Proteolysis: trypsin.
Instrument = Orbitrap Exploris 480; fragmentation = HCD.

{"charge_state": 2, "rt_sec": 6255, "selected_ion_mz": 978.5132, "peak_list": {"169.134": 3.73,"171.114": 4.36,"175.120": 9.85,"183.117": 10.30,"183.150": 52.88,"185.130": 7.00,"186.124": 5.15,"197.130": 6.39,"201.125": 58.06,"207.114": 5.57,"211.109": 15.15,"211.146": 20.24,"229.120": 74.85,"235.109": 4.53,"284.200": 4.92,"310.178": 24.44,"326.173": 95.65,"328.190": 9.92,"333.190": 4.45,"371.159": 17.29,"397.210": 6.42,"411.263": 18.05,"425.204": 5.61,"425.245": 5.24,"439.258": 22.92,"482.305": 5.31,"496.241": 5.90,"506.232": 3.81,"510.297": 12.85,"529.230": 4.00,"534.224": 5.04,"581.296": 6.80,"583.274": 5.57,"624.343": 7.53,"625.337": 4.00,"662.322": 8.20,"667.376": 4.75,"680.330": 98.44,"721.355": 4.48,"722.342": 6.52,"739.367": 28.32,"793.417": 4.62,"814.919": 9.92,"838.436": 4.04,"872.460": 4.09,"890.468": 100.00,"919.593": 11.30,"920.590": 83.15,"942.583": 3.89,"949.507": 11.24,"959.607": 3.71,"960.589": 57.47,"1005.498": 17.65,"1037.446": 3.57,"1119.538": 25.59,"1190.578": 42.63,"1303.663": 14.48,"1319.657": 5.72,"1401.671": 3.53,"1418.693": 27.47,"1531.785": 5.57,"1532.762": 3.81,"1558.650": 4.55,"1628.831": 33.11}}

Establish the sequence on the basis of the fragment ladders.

The neutral mass is 1955.012 Da for the 2+ precursor at m/z 978.5132.

y series, read from the C-terminus, beginning at water plus a proton (19.018):
y2 310.178: +291.160 = a gap, perhaps K + Y
y3 425.204: +115.026 = D
y4 496.241: +71.037 = A
y5 583.274: +87.033 = S
y6 680.330: +97.056 = P
y7 793.417: +113.087 = L/I
y8 890.468: +97.051 = P
y9 1005.498: +115.030 = D
y10 1119.538: +114.040 = N
y11 1190.578: +71.040 = A
y12 1303.663: +113.085 = L/I
y13 1418.693: +115.030 = D
y15 1628.831: +210.138 = a gap, perhaps L/I + P
From the last y ion to the intact peptide (MH+): 327.19 = an open gap

The b ions, taken from the N-terminus, build up from a proton (1.007):
b2 229.120: +228.113 = a gap, perhaps D + L/I, or E + V, or M + P
b3 328.190: +99.070 = V
b4 425.245: +97.055 = P

b 425.245 plus y 1418.693 differs from the neutral mass plus two protons by 113.09 = L/I

What the steps support is <gap 228.113>VPLDLANDPLPSAD<gap 291.160>; they leave the rest open. Read L as L or I.

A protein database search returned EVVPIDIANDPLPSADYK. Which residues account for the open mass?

Gap 228.113 -> EV (228.111)
Gap 291.160 -> YK (291.158)
The peptide's calculated mass is 1954.989 Da.

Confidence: 90%
Peak identities:
169.134 → int VP-CO
183.150 → int PI-CO
185.130 → int IA
197.130 → int VP
201.125 → a2
211.109 → b2-H2O
211.146 → int PI
229.120 → b2
310.178 → y2
326.173 → int PID
328.190 → b3
371.159 → int PSAD
425.204 → y3
425.245 → b4
439.258 → int PIDI
496.241 → y4
510.297 → int PIDIA
534.224 → int PSADY
581.296 → int PLPSAD
583.274 → y5
624.343 → int PIDIAN
662.322 → y6-H2O
680.330 → y6
793.417 → y7
814.919 → y15++
872.460 → y8-H2O
890.468 → y8
1005.498 → y9
1119.538 → y10
1190.578 → y11
1303.663 → y12
1401.671 → y13-NH3
1418.693 → y13
1628.831 → y15